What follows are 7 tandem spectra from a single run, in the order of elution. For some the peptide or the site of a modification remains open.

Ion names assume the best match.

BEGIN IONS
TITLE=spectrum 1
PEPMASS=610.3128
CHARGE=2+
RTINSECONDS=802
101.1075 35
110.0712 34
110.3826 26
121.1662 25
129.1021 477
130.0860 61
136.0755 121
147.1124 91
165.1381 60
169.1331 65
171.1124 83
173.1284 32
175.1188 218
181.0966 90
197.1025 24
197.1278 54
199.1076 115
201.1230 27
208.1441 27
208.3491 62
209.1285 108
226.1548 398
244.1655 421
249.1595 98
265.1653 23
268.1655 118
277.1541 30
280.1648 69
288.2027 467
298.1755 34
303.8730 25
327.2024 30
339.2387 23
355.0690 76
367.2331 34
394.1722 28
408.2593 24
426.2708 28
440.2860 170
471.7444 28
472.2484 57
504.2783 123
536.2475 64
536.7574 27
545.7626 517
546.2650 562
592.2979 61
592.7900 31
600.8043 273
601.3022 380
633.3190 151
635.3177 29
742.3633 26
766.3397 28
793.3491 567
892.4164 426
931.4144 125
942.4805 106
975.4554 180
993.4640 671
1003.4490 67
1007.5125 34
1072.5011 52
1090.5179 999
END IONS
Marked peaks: 101.1075 a1; 171.1124 internal PT-CO; 173.1284 internal TV-CO; 175.1188 y1; 181.0966 internal PT-H2O; 199.1076 internal PT; 201.1230 internal TV; 208.1441 b2-H2O; 209.1285 b2-NH3; 226.1548 b2; 280.1648 internal PTV-H2O; 288.2027 y2; 298.1755 internal PTV; 327.2024 b3; 408.2593 b4-H2O; 426.2708 b4; 504.2783 y4; 536.7574 y9-H2O++; 545.7626 y9++; 546.2650 y9++ isotope; 600.8043 parent-H2O++; 601.3022 parent-NH3++; 633.3190 y5; 793.3491 y6; 892.4164 y7; 931.4144 b8; 975.4554 y8-H2O; 993.4640 y8; 1072.5011 y9-H2O; 1090.5179 y9
Suggested sequence: KPTVC(cam)ESEIR with an M+1 precursor
Match confidence: 99%

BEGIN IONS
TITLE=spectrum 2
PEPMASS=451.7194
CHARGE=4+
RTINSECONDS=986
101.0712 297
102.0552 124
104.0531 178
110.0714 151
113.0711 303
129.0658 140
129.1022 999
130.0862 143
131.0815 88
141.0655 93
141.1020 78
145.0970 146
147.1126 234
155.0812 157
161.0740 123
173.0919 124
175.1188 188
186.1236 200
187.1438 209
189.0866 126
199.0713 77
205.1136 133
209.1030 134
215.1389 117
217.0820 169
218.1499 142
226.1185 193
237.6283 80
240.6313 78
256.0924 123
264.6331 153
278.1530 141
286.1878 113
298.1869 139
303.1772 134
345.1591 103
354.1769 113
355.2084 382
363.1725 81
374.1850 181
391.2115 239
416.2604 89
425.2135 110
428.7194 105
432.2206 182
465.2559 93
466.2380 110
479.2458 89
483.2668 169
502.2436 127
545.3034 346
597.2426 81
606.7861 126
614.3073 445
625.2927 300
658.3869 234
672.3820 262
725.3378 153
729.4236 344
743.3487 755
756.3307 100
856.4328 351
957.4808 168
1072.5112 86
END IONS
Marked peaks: 101.0712 imm. Q; 102.0552 imm. E; 104.0531 imm. M; 110.0714 imm. H; 113.0711 b3-H2O++; 129.0658 internal AG; 129.1022 y1-H2O; 130.0862 y1-NH3; 147.1126 y1; 186.1236 b2; 187.1438 internal TL-CO; 189.0866 internal TD-CO; 199.0713 internal TD-H2O; 209.1030 internal HA; 215.1389 internal TL; 217.0820 internal TD; 218.1499 y2; 226.1185 b3-NH3; 355.2084 y3; 363.1725 y6-H2O++; 374.1850 b4; 428.7194 y7++; 465.2559 y4-H2O; 466.2380 y4-NH3; 479.2458 y8++; 483.2668 y4; 502.2436 b5; 606.7861 y11-H2O++; 614.3073 y5; 725.3378 y6-H2O; 743.3487 y6; 856.4328 y7; 957.4808 y8; 1072.5112 y9
Suggested sequence: GKGMQAGTDTLEMQHAK with an M+1 precursor
Match confidence: 99%

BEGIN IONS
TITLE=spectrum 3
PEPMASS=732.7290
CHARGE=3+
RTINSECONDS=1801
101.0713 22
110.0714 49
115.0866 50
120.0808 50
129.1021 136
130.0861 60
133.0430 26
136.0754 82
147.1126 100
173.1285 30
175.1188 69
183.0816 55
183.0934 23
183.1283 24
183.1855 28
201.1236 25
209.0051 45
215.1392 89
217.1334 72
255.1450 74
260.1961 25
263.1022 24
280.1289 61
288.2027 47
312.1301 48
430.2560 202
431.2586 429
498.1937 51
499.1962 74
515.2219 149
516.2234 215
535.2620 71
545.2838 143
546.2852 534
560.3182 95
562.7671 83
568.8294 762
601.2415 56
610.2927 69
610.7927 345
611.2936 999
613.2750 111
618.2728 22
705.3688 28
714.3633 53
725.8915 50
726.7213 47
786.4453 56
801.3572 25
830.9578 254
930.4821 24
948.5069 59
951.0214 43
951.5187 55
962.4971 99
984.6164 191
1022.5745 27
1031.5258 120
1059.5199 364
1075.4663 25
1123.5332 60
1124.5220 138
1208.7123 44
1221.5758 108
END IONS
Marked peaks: 101.0713 imm. Q; 136.0754 imm. Y; 175.1188 y1; 255.1450 y2-NH3; 535.2620 b4; 560.3182 y10-NH3++; 568.8294 y10++; 705.3688 b12++; 725.8915 y13++; 726.7213 parent-NH3+++; 786.4453 y7; 830.9578 y15++; 930.4821 b8; 951.0214 y17-NH3++; 951.5187 y17-NH3++ isotope; 962.4971 b17++; 1022.5745 y9-NH3; 1031.5258 a9; 1059.5199 b9
Suggested sequence: YNTRPLGQEPPRVSLSQPR with an M+1 precursor
Match confidence: 90%

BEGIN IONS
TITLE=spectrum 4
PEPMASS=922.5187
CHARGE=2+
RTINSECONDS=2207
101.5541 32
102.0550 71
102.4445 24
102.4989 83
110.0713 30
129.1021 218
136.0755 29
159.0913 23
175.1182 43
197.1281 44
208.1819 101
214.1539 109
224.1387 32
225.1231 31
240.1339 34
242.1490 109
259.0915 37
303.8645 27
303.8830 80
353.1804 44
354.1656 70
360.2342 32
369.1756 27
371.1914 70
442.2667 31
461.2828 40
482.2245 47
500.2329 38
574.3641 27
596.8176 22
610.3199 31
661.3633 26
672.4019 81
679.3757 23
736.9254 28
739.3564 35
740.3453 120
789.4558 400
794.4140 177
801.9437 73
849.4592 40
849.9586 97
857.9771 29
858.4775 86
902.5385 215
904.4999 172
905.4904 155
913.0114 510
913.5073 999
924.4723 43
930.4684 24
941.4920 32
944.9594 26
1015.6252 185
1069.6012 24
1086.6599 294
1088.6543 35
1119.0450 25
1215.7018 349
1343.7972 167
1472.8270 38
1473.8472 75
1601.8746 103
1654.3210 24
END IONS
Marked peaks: 102.0550 imm. E; 129.1021 y1-H2O; 214.1539 a2; 224.1387 b2-H2O; 225.1231 b2-NH3; 242.1490 b2; 259.0915 internal EE; 353.1804 b3-H2O; 354.1656 b3-NH3; 360.2342 y3; 371.1914 b3; 442.2667 internal KEAL; 461.2828 y4; 482.2245 b4-H2O; 500.2329 b4; 574.3641 y5; 610.3199 b5-H2O; 672.4019 y12++; 736.9254 y13++; 739.3564 b6-H2O; 740.3453 b6-NH3; 789.4558 y7; 902.5385 y8; 913.0114 parent-H2O++; 913.5073 parent-NH3++; 924.4723 b8-NH3; 941.4920 b8; 1015.6252 y9; 1086.6599 y10; 1215.7018 y11; 1343.7972 y12; 1472.8270 y13; 1601.8746 y14
Suggested sequence: QLEEKEALISQLTRGK with an M+1 precursor
Match confidence: 99%

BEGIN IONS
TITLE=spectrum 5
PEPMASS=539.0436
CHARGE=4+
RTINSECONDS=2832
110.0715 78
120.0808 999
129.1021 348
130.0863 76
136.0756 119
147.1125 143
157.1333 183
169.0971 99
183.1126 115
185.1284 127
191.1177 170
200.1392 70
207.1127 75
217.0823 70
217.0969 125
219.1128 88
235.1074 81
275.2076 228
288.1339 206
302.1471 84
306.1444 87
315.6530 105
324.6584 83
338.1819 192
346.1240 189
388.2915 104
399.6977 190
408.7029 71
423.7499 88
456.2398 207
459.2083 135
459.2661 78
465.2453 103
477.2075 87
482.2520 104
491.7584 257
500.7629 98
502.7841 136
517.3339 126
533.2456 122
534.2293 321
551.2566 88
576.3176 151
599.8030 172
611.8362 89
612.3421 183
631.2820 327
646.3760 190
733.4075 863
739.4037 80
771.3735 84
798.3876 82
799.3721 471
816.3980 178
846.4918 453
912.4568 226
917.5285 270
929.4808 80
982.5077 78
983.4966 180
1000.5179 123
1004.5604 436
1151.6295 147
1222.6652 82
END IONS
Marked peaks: 110.0715 imm. H; 120.0808 imm. F; 129.1021 y1-H2O; 130.0863 y1-NH3; 147.1125 y1; 157.1333 internal AL-CO; 169.0971 internal PA; 185.1284 internal AL; 191.1177 internal AF-CO; 200.1392 a2; 207.1127 internal FS-CO; 217.0823 internal SE; 217.0969 internal FS-H2O; 219.1128 internal AF; 235.1074 internal FS; 275.2076 y2; 288.1339 internal AFS-H2O; 306.1444 internal AFS; 315.6530 b6-H2O++; 324.6584 b6++; 346.1240 internal SEE; 388.2915 y3; 399.6977 b8-H2O++; 408.7029 b8++; 423.7499 y7++; 456.2398 b9-H2O++; 459.2083 internal LSEE; 459.2661 y8++; 465.2453 b9++; 477.2075 b4-NH3; 491.7584 b10-H2O++; 500.7629 b10++; 502.7841 y9++; 517.3339 y4; 533.2456 b5-H2O; 534.2293 b5-NH3; 551.2566 b5; 576.3176 y10++; 611.8362 y11++; 612.3421 y11++ isotope; 631.2820 b6-NH3; 646.3760 y5; 733.4075 y6; 798.3876 b8-H2O; 799.3721 b8-NH3; 816.3980 b8; 846.4918 y7; 912.4568 b9-NH3; 917.5285 y8; 929.4808 b9; 982.5077 b10-H2O; 983.4966 b10-NH3; 1000.5179 b10; 1004.5604 y9; 1151.6295 y10; 1222.6652 y11
Suggested sequence: QVEHGPPALAFSALSEEIKK with an M+2 precursor
Match confidence: 99%

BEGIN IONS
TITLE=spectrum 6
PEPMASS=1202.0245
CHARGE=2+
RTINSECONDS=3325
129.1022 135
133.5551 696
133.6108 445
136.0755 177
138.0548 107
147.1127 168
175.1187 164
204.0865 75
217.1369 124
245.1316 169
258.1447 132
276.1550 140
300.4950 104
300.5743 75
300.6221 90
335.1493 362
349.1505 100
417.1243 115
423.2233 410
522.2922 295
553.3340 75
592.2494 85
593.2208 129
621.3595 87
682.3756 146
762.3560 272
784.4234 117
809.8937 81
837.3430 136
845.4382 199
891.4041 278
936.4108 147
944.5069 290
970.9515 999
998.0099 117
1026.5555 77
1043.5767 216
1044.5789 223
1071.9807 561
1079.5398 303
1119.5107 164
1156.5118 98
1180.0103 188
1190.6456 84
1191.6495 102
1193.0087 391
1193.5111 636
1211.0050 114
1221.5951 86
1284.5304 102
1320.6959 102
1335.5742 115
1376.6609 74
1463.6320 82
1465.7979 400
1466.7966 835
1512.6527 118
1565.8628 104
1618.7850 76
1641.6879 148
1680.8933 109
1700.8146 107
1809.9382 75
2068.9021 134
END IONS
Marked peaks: 175.1187 y1; 335.1493 y2; 592.2494 y4; 762.3560 y6; 891.4041 y7; 1071.9807 y18++; 1119.5107 y9; 1193.0087 parent-H2O++; 1193.5111 parent-NH3++; 1284.5304 b11; 1335.5742 y11; 1463.6320 y12; 1512.6527 b13; 1641.6879 b14; 2068.9021 b18
Suggested sequence: MESDLTQLQSEVEEAVQEC(cam)R and a sodium ion in place of a proton (+21.982 Da), position not fixed by the fragments
Match confidence: 40%

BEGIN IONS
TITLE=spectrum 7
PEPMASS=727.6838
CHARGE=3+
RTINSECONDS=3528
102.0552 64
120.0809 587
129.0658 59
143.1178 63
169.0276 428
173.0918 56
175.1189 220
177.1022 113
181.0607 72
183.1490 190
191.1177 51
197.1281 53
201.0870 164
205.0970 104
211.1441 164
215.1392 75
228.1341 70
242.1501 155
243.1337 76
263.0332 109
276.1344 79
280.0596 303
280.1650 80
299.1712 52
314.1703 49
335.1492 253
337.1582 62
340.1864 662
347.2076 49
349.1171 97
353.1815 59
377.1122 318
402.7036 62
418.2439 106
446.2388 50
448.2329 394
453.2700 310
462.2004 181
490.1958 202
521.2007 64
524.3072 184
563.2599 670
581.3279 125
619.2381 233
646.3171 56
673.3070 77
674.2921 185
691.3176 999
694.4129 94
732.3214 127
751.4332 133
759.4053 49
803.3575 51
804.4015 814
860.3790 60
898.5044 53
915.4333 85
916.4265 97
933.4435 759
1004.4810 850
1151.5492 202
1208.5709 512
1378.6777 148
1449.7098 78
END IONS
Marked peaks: 102.0552 imm. E; 120.0809 imm. F; 129.0658 internal AG; 173.0918 internal AE-CO; 175.1189 y1; 177.1022 internal GF-CO; 183.1490 internal PL-CO; 201.0870 internal AE; 205.0970 internal GF; 211.1441 internal PL; 215.1392 internal LE-CO; 228.1341 internal GLG; 242.1501 internal LQ; 243.1337 internal LE; 263.0332 b2-NH3; 276.1344 internal GFA; 280.0596 b2; 299.1712 internal AGLG; 314.1703 internal ELA; 335.1492 y2; 337.1582 y5-H2O++; 340.1864 internal PLE; 349.1171 a3; 377.1122 b3; 402.7036 y6++; 448.2329 y3; 453.2700 internal PLEL; 462.2004 a4; 490.1958 b4; 524.3072 internal PLELA; 563.2599 y4; 581.3279 internal PLELAG; 619.2381 b5; 673.3070 y5-H2O; 674.2921 y5-NH3; 691.3176 y5; 732.3214 b6; 803.3575 b7; 804.4015 y6; 860.3790 b8; 915.4333 y7-H2O; 933.4435 y7; 1004.4810 y8; 1151.5492 y9; 1208.5709 y10; 1378.6777 y12; 1449.7098 y13
Suggested sequence: C(triox)QPLELAGLGFAELQDLC(cam)R
Match confidence: 90%

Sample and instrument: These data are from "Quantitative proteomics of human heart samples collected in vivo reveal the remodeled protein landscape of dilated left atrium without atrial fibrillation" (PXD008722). The biological source of the sample is Homo sapiens. The sample: material: right atrium biopsy; clinical group: mitral valve regurgitation; fraction: 10. Proteolysis: trypsin. Spectra from Q Exactive, fragmentation method HCD.